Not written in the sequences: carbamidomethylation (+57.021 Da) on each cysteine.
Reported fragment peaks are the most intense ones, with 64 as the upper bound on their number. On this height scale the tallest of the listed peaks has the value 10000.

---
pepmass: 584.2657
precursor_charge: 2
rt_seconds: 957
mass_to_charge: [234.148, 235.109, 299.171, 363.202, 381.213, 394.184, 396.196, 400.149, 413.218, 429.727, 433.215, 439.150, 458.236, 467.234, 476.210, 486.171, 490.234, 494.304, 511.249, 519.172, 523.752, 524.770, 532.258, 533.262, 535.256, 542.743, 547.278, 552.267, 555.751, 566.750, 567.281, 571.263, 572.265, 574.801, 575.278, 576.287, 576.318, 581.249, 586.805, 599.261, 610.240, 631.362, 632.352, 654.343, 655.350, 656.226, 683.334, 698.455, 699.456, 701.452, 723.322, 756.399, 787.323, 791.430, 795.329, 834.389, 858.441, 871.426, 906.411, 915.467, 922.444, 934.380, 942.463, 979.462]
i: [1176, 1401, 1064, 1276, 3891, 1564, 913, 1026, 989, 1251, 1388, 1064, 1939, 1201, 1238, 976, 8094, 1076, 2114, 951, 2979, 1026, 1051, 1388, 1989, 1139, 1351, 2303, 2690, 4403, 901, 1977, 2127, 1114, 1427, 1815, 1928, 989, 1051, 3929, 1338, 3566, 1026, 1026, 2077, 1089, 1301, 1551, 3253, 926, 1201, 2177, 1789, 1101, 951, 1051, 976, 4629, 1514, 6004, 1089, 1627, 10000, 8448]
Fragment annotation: [(234.15, "y2 +SK"), (381.21, "y3 +F"), (494.30, "y4 +I"), (631.36, "y5 +H"), (433.22, "y7^2 +SM[+15.9949]"), (922.44, "y8 +G"), (979.46, "y9 +G"), (490.23, "y9^2"), (555.75, "y10^2 +M"), (787.32, "b8"), (934.38, "b9 +F"), (363.20, "y3-H2O"), (858.44, "y8-CH4SO"), (915.47, "y9-CH4SO"), (458.24, "y9-CH4SO^2"), (519.17, "b6-H2O"), (610.24, "b7-CH4SO"), (656.23, "b7-H2O"), (723.32, "b8-CH4SO"), (552.27, "precursor-CH4SO^2")]
Sequence: GMGGSM[+15.9949]HIFSK
Posterior probability: 0.99
Other possibilities: none
Modified residues: oxidation on M6
Matched intensity: 39%
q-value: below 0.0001
Residues the ladder does not order: S5-M6, S10-K11

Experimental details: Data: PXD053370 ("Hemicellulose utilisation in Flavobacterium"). Sample origin: Flavobacterium sp. F52. Whole-cell proteomics of Flavobacterium strains grown on xyloglucan versus glucose as sole carbon source to identify the machinery for xyloglucan utilisation. Triplicate cultures were compared by label-free quantification, revealing an induced polysaccharide utilisation locus (XyGUL). Sample conditions: strain: DSM2064 (UW101); material: whole cells; medium: minimal A medium with xyloglucan. Protease for the digest: trypsin. Mass spectrometer used: Orbitrap Fusion.